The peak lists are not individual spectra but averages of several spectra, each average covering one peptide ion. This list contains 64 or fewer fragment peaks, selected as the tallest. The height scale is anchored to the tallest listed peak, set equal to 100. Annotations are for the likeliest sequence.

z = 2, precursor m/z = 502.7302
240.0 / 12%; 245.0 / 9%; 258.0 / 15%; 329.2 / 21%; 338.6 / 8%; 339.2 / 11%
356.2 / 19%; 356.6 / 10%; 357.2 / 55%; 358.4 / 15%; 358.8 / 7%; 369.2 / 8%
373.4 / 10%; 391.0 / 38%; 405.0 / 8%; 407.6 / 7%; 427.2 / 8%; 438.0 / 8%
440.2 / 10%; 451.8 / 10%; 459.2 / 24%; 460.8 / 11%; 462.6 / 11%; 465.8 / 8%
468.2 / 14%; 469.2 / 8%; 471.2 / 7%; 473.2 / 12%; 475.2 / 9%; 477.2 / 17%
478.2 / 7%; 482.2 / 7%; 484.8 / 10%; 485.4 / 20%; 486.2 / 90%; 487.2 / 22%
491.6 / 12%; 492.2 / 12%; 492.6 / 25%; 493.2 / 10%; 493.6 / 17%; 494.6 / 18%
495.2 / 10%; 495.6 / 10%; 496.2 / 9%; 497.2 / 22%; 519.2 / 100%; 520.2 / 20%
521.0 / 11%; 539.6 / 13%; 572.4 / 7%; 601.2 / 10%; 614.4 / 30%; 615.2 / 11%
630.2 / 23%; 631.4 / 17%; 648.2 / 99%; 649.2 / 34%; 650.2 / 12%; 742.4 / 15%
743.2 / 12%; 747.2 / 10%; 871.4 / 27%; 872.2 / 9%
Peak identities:
- y3 +QED, 391.0
- y4 +Q, 519.2
- y5 +E, 648.2
- y6 +V, 747.2
- b3 +GTV, 258.0
- b4 +V, 357.2
- b5 +E, 486.2
- b6 +Q, 614.4
- b7 +Q, 742.4
- b8 +E, 871.4
- y5-H2O, 630.2
- b4-H2O, 339.2
- b5-H2O, 468.2
- b4 iso1, 358.4
- b5 iso1, 487.2
- y4 iso1, 520.2
- y5 iso1, 649.2
Proposed peptides:
  GTVVEQQED (confidence 99%)
Chemical formula: C40H65N11O19 | Calculated mass: 1003.4458 Da | Explained intensity: 53% | Bond coverage: 6 of 8 | Residues whose order the peaks leave open: G1-V3

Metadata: The sample comes from Danio rerio. MS/MS fragmentation: CID. The fragment scans are low resolution (about ±0.5 m/z).